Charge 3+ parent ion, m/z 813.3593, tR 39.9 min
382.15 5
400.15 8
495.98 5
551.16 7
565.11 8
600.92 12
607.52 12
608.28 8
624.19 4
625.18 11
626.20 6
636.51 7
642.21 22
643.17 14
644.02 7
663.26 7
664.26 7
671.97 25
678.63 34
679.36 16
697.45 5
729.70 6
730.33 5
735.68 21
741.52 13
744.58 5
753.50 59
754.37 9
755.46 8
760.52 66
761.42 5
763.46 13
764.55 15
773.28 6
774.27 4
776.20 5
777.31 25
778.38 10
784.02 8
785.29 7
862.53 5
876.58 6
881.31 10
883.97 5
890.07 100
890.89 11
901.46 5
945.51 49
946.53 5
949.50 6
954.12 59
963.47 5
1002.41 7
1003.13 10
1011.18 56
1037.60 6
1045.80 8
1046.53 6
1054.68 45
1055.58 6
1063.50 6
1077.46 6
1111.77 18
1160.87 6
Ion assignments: 551.16 [y_4], 763.46 [y_6 +VI], 862.53 [y_7 +V], 949.50 [y_8 +S], 1063.50 [y_9 +N], 600.92 [y_10++ +H], 671.97 [y_12++ +AA], 753.50 [y_13++ +Y], 890.07 [y_15++ +C(pam)V], 954.12 [y_16++ +Q], 1011.18 [y_17++ +N], 1054.68 [y_18++ +S], 1111.77 [y_19++ +N], 741.52 [y_19+++], 400.15 [b_4-H2O], 642.21 [b_6-H2O], 679.36 [b_12-H2O++]
Ranking:
- ESNSNQC(pam)VYAAHNSVVIDEC(cam)K (75%)
Precursor neutral mass: 2437.056 Da

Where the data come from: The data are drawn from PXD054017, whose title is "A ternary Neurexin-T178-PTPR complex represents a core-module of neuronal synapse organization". Organisms in this study: Mus musculus and Rattus norvegicus. Conditions of this sample: material: brain membrane fraction; treatment: affinity purification with anti-PTPRS; method: Orbitrap Elite, CID top10. Proteins were subjected to digestion with trypsin. For these spectra the fragmentation method was CID. Fragment masses are of low resolution, good to about 0.5 m/z.